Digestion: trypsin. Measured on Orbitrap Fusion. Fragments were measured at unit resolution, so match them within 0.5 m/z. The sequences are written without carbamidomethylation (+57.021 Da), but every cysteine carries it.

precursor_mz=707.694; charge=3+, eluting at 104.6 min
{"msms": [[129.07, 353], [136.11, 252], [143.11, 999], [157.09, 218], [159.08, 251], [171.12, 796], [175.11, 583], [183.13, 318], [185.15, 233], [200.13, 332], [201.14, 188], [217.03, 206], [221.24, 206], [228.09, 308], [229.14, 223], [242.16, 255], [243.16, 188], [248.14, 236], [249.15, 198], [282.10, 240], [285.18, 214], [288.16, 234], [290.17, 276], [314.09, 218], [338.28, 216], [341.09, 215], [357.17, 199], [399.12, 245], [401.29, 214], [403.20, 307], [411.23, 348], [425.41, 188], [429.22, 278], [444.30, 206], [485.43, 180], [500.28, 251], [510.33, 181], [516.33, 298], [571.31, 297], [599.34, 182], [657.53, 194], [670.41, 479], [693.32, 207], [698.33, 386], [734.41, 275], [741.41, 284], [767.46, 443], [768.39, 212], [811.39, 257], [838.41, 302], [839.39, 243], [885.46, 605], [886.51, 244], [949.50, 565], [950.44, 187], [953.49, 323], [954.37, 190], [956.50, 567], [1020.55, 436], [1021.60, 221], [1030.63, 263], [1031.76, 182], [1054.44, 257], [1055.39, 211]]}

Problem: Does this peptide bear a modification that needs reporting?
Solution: Yes. On the peptide: oxidation on M17.

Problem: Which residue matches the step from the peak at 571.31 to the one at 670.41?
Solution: The gap is 99.10, which matches valine (V), residue mass 99.07.

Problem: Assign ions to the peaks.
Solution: y1 at 175.11, y2 at 290.17, y3 at 403.20, y4 at 516.33, y6 at 734.41, y9 at 949.50, y10 at 1020.55, b2 at 171.12, b3 at 242.16, b6 at 571.31, b7 at 670.41, b8 at 741.41, y1-18 at 157.09, a2 at 143.11, y9+i at 950.44, y10+i at 1021.60

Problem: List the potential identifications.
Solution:
1. AVATDLVAQTMAGSAAM[Oxidation]LLDR: 99%

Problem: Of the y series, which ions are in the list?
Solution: y1, y2, y3, y4, y6, y9 and y10.

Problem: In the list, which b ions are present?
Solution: b2, b3, b6, b7 and b8.